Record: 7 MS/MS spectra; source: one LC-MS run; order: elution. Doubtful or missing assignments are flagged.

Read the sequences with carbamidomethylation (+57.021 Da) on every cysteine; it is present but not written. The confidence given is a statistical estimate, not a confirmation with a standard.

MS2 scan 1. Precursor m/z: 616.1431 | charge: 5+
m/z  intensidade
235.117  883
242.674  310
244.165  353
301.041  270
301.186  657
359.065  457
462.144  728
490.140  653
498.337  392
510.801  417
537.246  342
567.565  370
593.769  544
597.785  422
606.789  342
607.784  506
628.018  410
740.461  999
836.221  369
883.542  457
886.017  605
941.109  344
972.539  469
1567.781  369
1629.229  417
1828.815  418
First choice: LAVPHSSGISLDQPPKSEVLHSNALPLIR isolated at M+1 (60%)
Assignments: 498.337 (y4) | 883.542 (y8) | 510.801 (y9(2+)) | 886.017 (y16(2+))

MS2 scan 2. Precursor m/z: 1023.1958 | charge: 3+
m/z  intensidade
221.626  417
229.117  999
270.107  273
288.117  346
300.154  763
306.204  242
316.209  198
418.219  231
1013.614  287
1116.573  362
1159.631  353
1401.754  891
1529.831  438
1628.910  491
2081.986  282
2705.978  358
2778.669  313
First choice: DLAESYALGAN[+0.9840]AYVVKPVEFHQFLSAVK (55%)
Assignments: 1401.754 (y12) | 1529.831 (y13) | 1628.910 (y14) | 1159.631 (y21(2+)) | 229.117 (b2) | 300.154 (b3) | 270.107 (internal AES-H2O) | 288.117 (internal AES)

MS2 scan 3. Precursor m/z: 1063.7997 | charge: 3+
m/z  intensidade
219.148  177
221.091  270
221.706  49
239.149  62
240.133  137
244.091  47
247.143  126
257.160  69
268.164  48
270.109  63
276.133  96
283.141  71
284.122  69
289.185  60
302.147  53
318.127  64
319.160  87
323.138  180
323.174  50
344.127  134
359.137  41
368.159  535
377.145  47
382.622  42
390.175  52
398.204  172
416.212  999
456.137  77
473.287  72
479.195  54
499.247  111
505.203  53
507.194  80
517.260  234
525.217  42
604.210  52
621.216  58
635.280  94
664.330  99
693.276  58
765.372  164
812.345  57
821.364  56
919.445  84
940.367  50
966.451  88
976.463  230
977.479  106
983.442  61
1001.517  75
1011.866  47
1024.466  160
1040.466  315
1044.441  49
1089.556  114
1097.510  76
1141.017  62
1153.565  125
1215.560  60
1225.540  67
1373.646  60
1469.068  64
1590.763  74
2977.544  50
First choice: GYFVEDDGGFQKPMDYWIGAM[+15.9949]TFTPDGK isolated at M+1 (85%)
Calculated monoisotopic mass: 3187.3943 Da
Share of listed intensity explained: 60%
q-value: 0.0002
Stretches of unproven order: G1-Y2, V4-G9, F10-I18, A20-M21, D26-K28
Assignments: 319.160 (y3) | 416.212 (y4) | 517.260 (y5) | 664.330 (y6) | 765.372 (y7) | 983.442 (y9) | 1040.466 (y10) | 221.091 (b2) | 368.159 (b3) | 940.367 (b9) | 398.204 (y4-H2O) | 499.247 (y5-H2O) | 919.445 (y9-CH4SO) | 976.463 (y10-CH4SO) | 1089.556 (y11-CH4SO) | 219.148 (internal FV-CO) | 247.143 (internal FV) | 257.160 (internal QK) | 270.109 (internal PDG) | 276.133 (internal FQ) | 344.127 (internal PMD) | 377.145 (internal DGGF) | 390.175 (internal GGFQ)

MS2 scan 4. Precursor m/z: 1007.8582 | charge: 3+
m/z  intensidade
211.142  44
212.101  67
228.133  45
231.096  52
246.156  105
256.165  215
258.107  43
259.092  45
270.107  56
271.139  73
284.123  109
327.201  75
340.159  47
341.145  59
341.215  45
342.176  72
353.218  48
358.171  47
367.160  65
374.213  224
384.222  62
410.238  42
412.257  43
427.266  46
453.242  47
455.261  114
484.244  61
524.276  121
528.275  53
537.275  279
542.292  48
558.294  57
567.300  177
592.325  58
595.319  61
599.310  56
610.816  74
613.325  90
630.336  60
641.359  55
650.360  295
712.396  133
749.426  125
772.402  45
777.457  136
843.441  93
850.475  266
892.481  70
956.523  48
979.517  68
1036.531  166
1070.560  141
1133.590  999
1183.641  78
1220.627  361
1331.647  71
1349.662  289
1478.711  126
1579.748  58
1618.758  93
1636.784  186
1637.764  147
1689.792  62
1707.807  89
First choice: ALAAGASAVM[+15.9949]LGGLLAGTEESPGETVLYQAR isolated at M+2 (90%)
Calculated monoisotopic mass: 3018.5332 Da
Share of listed intensity explained: 76%
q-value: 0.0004
Stretches of unproven order: A1-A3, M10-L15, A30-R31
Assignments: 246.156 (y2) | 374.213 (y3) | 537.275 (y4) | 650.360 (y5) | 749.426 (y6) | 850.475 (y7) | 979.517 (y8) | 1036.531 (y9) | 1133.590 (y10) | 567.300 (y10(2+)) | 1220.627 (y11) | 610.816 (y11(2+)) | 1349.662 (y12) | 1478.711 (y13) | 1579.748 (y14) | 1636.784 (y15) | 1707.807 (y16) | 256.165 (b3) | 327.201 (b4) | 384.222 (b5) | 455.261 (b6) | 542.292 (b7) | 613.325 (b8) | 712.396 (b9) | 558.294 (y10-H2O(2+)) | 1331.647 (y12-H2O) | 1618.758 (y15-H2O) | 1689.792 (y16-H2O) | 524.276 (b7-H2O) | 595.319 (b8-H2O) | 427.266 (a6) | 228.133 (internal LGG) | 231.096 (internal TE) | 259.092 (internal EE) | 271.139 (internal AAGA) | 284.123 (internal PGE) | 341.215 (internal LGGL)

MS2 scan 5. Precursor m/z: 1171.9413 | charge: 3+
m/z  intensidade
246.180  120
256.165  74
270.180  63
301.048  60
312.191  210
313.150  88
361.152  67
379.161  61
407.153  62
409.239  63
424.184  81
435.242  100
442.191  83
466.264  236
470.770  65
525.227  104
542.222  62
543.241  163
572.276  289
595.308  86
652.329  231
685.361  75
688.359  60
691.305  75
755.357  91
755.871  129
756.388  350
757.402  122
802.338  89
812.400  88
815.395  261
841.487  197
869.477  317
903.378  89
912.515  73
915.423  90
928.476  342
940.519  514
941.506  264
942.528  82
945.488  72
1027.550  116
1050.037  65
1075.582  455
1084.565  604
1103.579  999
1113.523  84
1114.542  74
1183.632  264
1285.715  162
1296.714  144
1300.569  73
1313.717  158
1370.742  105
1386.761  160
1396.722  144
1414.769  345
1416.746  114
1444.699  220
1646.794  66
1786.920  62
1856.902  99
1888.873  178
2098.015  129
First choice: RSNVDLAIAYPITPQSETMQLVGVLYGEGYVK isolated at M+2 (98%)
Calculated monoisotopic mass: 3510.8069 Da
Share of listed intensity explained: 70%
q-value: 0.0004
Stretches of unproven order: R1-D5, P11-I12, P14-Q20, V31-K32
Assignments: 246.180 (y2) | 409.239 (y3) | 466.264 (y4) | 595.308 (y5) | 652.329 (y6) | 815.395 (y7) | 928.476 (y8) | 1027.550 (y9) | 1084.565 (y10) | 1183.632 (y11) | 1296.714 (y12) | 572.276 (b5) | 685.361 (b6) | 756.388 (b7) | 869.477 (b8) | 435.242 (b8(2+)) | 940.519 (b9) | 1103.579 (b10) | 1313.717 (b12) | 1414.769 (b13) | 841.487 (a8) | 1075.582 (a10) | 1285.715 (a12) | 1386.761 (a13) | 256.165 (internal AIA) | 270.180 (internal LVG) | 312.191 (internal PIT) | 313.150 (internal PQS) | 361.152 (internal TMQ) | 407.153 (internal YGEG) | 442.191 (internal PQSE) | 543.241 (internal PQSET)

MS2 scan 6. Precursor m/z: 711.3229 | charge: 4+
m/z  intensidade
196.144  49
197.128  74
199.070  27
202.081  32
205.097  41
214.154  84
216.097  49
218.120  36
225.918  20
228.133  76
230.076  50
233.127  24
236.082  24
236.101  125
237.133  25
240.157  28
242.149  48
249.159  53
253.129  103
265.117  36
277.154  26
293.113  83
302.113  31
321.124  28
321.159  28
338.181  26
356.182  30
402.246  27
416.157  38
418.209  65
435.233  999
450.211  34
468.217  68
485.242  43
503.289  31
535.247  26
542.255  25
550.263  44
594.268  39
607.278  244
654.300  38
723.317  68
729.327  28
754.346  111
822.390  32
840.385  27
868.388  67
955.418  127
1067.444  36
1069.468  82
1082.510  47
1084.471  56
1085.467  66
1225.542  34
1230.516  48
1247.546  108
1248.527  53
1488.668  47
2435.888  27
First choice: VH[+15.9949]SQWSVNDWVQIYESNFGDPYR (70%)
Assignments: 338.181 (y2) | 435.233 (y3) | 218.120 (y3(2+)) | 550.263 (y4) | 607.278 (y5) | 754.346 (y6) | 868.388 (y7) | 955.418 (y8) | 1084.471 (y9) | 1247.546 (y10) | 1488.668 (y12) | 253.129 (b2) | 468.217 (b4) | 654.300 (b5) | 840.385 (b7) | 1069.468 (b9) | 535.247 (b9(2+)) | 321.159 (y2-NH3) | 418.209 (y3-NH3) | 1067.444 (y9-NH3) | 1230.516 (y10-NH3) | 450.211 (b4-H2O) | 723.317 (b6-H2O) | 822.390 (b7-H2O) | 202.081 (internal SN) | 205.097 (internal FG) | 214.154 (internal QI-CO) | 216.097 (internal SQ) | 228.133 (internal VQ) | 230.076 (internal ND) | 242.149 (internal QI) | 249.159 (internal IY-CO) | 265.117 (internal YE-CO) | 277.154 (internal IY) | 293.113 (internal YE) | 302.113 (internal DW) | 416.157 (internal NDW) | 1085.467 (y9 isotope)

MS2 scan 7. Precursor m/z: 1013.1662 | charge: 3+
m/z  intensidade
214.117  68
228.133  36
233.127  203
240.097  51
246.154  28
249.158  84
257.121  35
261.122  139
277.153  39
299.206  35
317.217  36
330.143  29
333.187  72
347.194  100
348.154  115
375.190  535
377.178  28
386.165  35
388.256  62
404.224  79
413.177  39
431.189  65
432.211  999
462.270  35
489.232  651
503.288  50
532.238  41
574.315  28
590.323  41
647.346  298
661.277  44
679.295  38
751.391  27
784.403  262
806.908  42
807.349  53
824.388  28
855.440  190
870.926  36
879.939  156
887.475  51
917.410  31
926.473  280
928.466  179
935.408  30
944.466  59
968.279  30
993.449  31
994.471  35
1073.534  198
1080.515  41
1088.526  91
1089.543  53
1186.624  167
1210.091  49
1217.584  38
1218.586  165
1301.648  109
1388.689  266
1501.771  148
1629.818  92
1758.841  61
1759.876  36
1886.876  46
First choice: YDGVVLTDDLEMLAIIDHYGIEDATVR isolated at M+1 (60%)
Assignments: 1388.689 (y12) | 1501.771 (y13) | 751.391 (y13(2+)) | 647.346 (b6) | 1073.534 (b10-H2O)

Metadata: The sample is from Nitrospira moscoviensis. Experimental condition: run type: fraction series; strain: M-1; genome: NZ_CP011801.1; material: cells; medium: NOB mineral salts medium with nitrite; setting: membrane bioreactor, steady state; extract: soluble protein fraction, high pH reversed-phase fractionated; fraction: high pH fraction 7. Cleaved with trypsin. These spectra were measured on Q Exactive.